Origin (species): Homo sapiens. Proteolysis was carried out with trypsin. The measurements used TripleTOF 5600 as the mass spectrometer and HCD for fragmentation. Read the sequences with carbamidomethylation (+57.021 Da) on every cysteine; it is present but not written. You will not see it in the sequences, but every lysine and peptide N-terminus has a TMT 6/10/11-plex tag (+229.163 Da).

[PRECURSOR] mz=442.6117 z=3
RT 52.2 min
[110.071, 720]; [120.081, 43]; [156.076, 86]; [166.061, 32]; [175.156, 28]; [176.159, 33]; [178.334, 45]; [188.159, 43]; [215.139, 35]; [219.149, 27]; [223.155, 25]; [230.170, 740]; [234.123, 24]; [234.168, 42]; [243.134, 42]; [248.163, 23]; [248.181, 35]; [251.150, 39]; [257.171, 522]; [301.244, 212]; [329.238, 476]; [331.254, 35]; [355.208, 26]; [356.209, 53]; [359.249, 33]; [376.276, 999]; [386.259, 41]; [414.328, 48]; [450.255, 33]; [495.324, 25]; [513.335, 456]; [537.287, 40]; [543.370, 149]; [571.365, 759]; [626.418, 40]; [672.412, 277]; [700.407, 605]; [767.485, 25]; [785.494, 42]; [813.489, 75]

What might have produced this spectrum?
VLEELHK
Match confidence: 99%

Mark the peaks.
110.071 (imm(H)), 215.139 (internal LE-CO), 223.155 (internal LH-CO), 230.170 (cleaved tag), 243.134 (internal LE), 251.150 (internal LH), 257.171 (y2(2+)), 301.244 (a1), 329.238 (b1), 359.249 (y1-NH3), 376.276 (y1), 414.328 (a2), 495.324 (y2-H2O), 513.335 (y2), 543.370 (a3), 571.365 (b3), 626.418 (y3), 672.412 (a4), 700.407 (b4), 785.494 (a5), 813.489 (b5)

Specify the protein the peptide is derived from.
Isoform 6 of Tropomyosin alpha-1 chain (TPM1, P09493-6), residues 60 to 66.